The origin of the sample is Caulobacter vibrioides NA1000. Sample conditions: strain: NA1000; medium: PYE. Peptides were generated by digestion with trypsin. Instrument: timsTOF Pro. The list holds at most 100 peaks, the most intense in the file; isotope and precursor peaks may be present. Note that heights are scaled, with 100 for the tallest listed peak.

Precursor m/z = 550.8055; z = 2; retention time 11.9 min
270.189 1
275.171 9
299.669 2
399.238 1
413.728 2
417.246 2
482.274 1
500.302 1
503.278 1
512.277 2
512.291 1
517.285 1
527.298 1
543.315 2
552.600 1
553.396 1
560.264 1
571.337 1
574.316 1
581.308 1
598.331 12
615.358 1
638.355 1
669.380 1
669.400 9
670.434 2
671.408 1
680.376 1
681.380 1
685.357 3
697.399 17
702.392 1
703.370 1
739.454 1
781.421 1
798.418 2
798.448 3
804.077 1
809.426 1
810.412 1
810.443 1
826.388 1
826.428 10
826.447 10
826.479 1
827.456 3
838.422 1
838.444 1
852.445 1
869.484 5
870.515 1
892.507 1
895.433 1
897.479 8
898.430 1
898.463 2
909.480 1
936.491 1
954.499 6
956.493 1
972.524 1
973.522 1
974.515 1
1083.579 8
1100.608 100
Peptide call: RLEQAVEAGK (prob. 0.99)
Formula: C46H81N15O16
Theoretical neutral mass: 1099.5986 Da
Backbone bonds with an ion: 8 of 9
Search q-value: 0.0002
Protein: Large ribosomal subunit protein uL15 (rplO, B8H4F3)
Location: 81-90
Organism: Caulobacter vibrioides
Peptide ends: one end was not made by the enzyme
Residues whose order the peaks leave open: R1-L2
Ions assigned: 270.189: b2, 275.171: y3, 299.669: b5^2, 399.238: b3, 413.728: b7^2, 503.278: y5, 527.298: b4, 574.316: y6, 581.308: b5-NH3, 598.331: b5, 669.400: a6, 680.376: b6-NH3, 685.357: y7-NH3, 697.399: b6, 798.448: a7, 826.447: b7, 827.456: b7 isotope, 869.484: a8, 897.479: b8, 936.491: b9-H2O, 954.499: b9, 1100.608: precursor